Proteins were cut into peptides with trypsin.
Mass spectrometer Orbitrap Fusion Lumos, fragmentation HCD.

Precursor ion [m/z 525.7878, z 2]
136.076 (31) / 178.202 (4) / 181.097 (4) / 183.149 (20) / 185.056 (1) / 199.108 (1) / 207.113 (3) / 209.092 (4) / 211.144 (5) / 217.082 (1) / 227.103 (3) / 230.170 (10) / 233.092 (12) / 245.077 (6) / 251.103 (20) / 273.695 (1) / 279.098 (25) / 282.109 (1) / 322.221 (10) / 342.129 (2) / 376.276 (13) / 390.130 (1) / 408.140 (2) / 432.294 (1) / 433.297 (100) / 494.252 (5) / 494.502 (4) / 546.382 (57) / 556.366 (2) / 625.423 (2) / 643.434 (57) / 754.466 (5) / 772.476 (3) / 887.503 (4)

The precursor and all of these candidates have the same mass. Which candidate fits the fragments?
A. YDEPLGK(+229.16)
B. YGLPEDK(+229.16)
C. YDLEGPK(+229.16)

Candidate A. b and y ions that find a matching peak: 9 for A, 2 for B and 4 for C.

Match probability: 0.99
Peak assignments: Y immonium = 136.08, PL-CO internal = 183.15, EP-CO internal = 199.11, EP-H2O internal = 209.09, PL internal = 211.14, DE-CO internal = 217.08, EP internal = 227.10, cleaved tag = 230.17, DE internal = 245.08, a2 = 251.10, b2 = 279.10, y4 2+ = 322.22, DEP internal = 342.13, y1 = 376.28, b3-H2O = 390.13, b3 = 408.14, y2 = 433.30, y3 = 546.38, y4-H2O = 625.42, y4 = 643.43, y5-H2O = 754.47, y5 = 772.48, y6 = 887.50